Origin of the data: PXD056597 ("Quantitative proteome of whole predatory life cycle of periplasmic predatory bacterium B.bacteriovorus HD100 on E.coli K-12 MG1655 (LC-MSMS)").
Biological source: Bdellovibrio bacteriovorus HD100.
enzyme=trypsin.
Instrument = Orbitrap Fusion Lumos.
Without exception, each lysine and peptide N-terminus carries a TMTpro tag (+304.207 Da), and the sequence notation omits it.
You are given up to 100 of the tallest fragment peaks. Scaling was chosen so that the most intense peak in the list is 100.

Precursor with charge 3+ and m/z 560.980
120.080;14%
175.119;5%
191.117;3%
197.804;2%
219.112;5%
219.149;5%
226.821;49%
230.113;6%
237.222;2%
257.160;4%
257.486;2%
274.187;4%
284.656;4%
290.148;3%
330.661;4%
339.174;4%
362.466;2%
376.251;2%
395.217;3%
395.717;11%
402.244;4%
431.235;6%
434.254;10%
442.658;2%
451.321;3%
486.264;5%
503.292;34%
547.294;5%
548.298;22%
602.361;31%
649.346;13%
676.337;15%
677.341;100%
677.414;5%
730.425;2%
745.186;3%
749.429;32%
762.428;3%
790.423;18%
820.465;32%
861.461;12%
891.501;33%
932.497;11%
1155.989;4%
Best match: ENELAAFVTQVR (confidence 0.99)
Modifications: only the fixed ones | Cleavages seen: 11 of 11 | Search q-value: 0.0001 | Organism: Bdellovibrio bacteriovorus | Neutral mass: 1679.918 Da | Residues whose order the peaks leave open: none
Fragment assignments: 120.080 -> imm(F) | 175.119 -> y1+ | 191.117 -> int(AF-CO) | 219.112 -> int(AF) | 230.113 -> int(TQ) | 257.160 -> y2-NH3+ | 274.187 -> y2+ | 290.148 -> int(AAF) | 402.244 -> y3+ | 434.254 -> b1+ | 486.264 -> y4-NH3+ | 503.292 -> y4+ | 548.298 -> b2+ | 602.361 -> y5+ | 649.346 -> a3+ | 677.341 -> b3+ | 749.429 -> y6+ | 762.428 -> a4+ | 790.423 -> b4+ | 820.465 -> y7+ | 861.461 -> b5+ | 891.501 -> y8+ | 932.497 -> b6+